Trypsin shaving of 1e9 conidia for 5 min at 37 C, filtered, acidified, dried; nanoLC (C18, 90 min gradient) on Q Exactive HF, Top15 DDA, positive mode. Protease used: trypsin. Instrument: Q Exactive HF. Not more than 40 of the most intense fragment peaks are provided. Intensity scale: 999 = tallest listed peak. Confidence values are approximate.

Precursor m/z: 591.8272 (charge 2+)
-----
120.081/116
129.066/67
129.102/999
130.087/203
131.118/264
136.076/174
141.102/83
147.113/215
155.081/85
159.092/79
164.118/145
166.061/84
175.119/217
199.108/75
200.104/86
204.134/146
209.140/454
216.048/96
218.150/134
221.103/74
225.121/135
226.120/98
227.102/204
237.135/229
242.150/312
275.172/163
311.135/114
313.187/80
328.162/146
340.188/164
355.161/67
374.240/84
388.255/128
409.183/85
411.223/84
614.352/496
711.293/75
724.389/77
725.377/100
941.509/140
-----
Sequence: IQAQQPELAGK
Conf.: 99%
Next best: none close
Mods: none
Molecular formula: C51H87N15O17
Explained intensity: 53%
Cleavages seen: 7 of 10
Neutral mass: 1181.640 Da
Residues whose order the peaks leave open: I1-Q2, P6-E7
Interpreted peaks:
mz,ion
147.113,y1
204.134,y2
275.172,y3
388.255,y4
614.352,y6
941.509,y9
242.150,b2
313.187,b3
129.102,y1-18
130.087,y1-17
725.377,y7-17
225.121,b2-17
328.162,internal QAQ
340.188,internal PEL
355.161,internal QPE
411.223,internal PELA